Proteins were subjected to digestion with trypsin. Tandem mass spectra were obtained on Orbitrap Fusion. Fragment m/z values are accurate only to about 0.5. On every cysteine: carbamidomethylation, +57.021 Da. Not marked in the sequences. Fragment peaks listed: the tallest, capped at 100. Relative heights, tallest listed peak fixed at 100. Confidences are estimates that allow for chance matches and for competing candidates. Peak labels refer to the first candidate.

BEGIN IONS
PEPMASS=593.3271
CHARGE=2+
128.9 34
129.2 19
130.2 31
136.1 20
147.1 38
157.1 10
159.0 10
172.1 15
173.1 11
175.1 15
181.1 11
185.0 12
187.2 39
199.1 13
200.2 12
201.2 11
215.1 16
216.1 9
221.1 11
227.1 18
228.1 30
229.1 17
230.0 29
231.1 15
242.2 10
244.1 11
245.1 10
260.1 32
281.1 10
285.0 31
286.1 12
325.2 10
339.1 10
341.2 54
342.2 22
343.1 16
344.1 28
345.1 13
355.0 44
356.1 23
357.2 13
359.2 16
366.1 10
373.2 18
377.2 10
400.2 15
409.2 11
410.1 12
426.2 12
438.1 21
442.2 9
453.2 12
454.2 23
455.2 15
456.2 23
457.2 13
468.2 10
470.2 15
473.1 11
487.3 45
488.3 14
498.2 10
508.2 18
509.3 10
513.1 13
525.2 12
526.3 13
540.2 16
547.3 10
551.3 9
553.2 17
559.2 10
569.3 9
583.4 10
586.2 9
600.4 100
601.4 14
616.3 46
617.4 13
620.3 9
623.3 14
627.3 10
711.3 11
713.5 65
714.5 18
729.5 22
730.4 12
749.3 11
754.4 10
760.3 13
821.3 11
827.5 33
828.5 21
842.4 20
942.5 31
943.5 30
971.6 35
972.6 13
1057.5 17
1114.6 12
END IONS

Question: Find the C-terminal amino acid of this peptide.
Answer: The residue is lysine (K).

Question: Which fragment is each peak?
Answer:
ion	m/z
y1 +K	147.1
y2 +I	260.1
y3 +I	373.2
y8	942.5
b2 +RS	244.1
b5 +LDP	569.3
y2-H2O	242.2
b2-NH3	227.1
b3-H2O	339.1
b4-H2O	454.2
b5-H2O	551.3
a1 or y1-H2O	128.9

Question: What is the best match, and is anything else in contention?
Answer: RSLDPDEIIK
Match probability: 0.95

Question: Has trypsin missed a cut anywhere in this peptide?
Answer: 1 missed: after R1.

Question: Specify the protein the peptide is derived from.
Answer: histidine kinase (Tery_3790, Q10Y38), residues 267 to 276.

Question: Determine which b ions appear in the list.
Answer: b2 and b5.